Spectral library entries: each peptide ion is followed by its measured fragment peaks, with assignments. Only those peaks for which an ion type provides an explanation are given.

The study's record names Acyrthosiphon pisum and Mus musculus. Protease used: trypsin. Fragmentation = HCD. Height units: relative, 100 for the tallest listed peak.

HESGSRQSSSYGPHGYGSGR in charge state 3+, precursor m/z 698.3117
110.071 100 imm H
112.087 3 imm R-NH3
136.076 8 imm Y
158.092 3 y1-NH3
175.119 6 y1
207.124 3 int(PH-CO)
235.119 4 int(PH)
239.114 19 a2
249.098 9 b2-H2O
267.109 24 b2
367.172 9 y7++
376.194 6 y4
415.699 3 y8++
444.210 6 y9++
513.223 3 b10-H2O++
522.229 5 b10++
525.741 3 y10++
539.257 9 y5
596.279 42 y6
632.271 8 b12++
680.797 3 b13++
692.307 3 precursor-H2O+++
692.641 11 precursor-NH3+++
733.337 16 y7
830.390 10 y8
870.393 4 y17++
870.897 7 y17++ M+1
887.412 13 y9
904.907 3 y18-H2O++
905.404 11 y18-NH3++
913.911 30 y18++
914.413 55 y18++ M+1
969.428 7 y19-H2O++
969.927 12 y19-NH3++
978.433 26 y19++
978.935 54 y19++ M+1
1015.456 2 a10
1043.452 3 b10
1050.476 4 y10
1137.509 3 y11
1178.519 6 a11
1206.515 3 b11
1224.540 2 y12
1235.537 4 a12
1263.535 9 b12
1311.571 3 y13
1439.629 3 y14
Confidence: 99%